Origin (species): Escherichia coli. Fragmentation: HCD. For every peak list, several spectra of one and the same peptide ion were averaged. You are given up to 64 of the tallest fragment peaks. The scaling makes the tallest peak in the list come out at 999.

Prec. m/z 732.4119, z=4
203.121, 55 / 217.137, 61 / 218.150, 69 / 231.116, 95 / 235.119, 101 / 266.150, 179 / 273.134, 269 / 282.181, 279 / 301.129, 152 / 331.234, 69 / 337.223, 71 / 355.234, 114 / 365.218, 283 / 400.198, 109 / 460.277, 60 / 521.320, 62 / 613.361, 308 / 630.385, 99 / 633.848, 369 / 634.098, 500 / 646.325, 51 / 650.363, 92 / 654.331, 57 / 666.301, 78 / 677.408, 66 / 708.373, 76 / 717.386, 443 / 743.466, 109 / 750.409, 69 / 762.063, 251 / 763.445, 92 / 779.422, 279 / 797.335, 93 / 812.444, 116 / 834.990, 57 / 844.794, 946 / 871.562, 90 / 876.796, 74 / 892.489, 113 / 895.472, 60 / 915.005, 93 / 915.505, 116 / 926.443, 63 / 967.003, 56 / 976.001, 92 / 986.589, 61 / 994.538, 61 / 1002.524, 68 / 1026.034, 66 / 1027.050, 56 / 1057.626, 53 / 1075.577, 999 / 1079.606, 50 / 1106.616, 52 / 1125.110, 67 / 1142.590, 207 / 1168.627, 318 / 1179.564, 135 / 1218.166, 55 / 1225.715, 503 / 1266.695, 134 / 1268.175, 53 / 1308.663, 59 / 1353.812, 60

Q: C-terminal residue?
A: Lysine, i.e. K.

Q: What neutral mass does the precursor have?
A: From (m/z − 1.00728) × 4 we get 2925.618 Da.

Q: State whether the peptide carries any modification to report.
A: Yes; carbamidomethylation on C12.

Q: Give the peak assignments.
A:
m/z 218.15: y2
m/z 331.23: y3
m/z 460.28: y4
m/z 630.39: y6
m/z 743.47: y7
m/z 871.56: y8
m/z 986.59: y9
m/z 1057.63: y10
m/z 1225.72: y12
m/z 613.36: y12 2+
m/z 1353.81: y13
m/z 677.41: y13 2+
m/z 834.99: y16 2+
m/z 915.01: y17 2+
m/z 1027.05: y19 2+
m/z 1075.58: y20 2+
m/z 717.39: y20 3+
m/z 1125.11: y21 2+
m/z 750.41: y21 3+
m/z 1168.63: y22 2+
m/z 779.42: y22 3+
m/z 1218.17: y23 2+
m/z 812.44: y23 3+
m/z 1266.70: y24 2+
m/z 844.79: y24 3+
m/z 282.18: b3
m/z 666.30: int PSHC[Carbamidomethyl]AL
m/z 915.51: y17 2+ M+1

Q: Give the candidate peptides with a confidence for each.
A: ALPLPVSVPSHC[Carbamidomethyl]ALMKPAADKLAVELAK
Reliability: very high, 99%
Could also be: none

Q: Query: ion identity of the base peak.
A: The ion observed at m/z 1075.577 is y20 2+. It represents the last 20 residues (PSHCALMKPAADKLAVELAK), charge 2+.

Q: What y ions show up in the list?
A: y2, y3, y4, y6, y7, y8, y9, y10, y12, y13, y16, y17, y19, y20, y21, y22, y23 and y24.

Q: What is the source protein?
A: Malonyl CoA-acyl carrier protein transacylase (fabD, P0AAI9), residues 191 to 218.